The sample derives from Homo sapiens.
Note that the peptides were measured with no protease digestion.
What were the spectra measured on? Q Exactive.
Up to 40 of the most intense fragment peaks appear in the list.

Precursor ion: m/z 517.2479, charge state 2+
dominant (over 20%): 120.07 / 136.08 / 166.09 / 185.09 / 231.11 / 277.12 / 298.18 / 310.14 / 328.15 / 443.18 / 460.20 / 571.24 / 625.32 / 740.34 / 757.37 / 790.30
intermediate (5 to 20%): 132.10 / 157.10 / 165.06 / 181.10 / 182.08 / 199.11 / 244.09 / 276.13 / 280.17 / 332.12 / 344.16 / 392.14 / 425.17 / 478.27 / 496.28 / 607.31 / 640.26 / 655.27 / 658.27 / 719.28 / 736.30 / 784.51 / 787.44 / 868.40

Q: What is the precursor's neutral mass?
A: Neutral mass: 1032.481 Da; formula: (m/z − 1.00728) × 2.

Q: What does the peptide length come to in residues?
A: Length: 9 residues.

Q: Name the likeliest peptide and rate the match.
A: SPIPTEDQF - 99%

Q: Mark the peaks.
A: 157.10 a2, 166.09 y1, 181.10 internal-PT-H2O, 185.09 b2, 199.11 internal-PT, 244.09 internal-DQ, 276.13 y2-H2O, 277.12 y2-NH3, 280.17 b3-H2O, 298.18 b3, 310.14 internal-PTE-H2O, 328.15 internal-PTE, 392.14 y3-NH3, 443.18 internal-PTED, 478.27 b5-H2O, 496.28 b5, 571.24 internal-PTEDQ, 607.31 b6-H2O, 625.32 b6, 719.28 y6-NH3, 740.34 b7, 868.40 b8

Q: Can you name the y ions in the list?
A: y1.

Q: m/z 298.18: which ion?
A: The annotation at m/z 298.18 is b3, which stands for the first 3 residues (SPI), charge 1+.

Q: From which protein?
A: Phosphatidate phosphatase LPIN2 (LPIN2, Q92539), residues 106 to 114.

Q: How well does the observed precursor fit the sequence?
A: Calculated m/z: 517.2455; error: +4.7 ppm.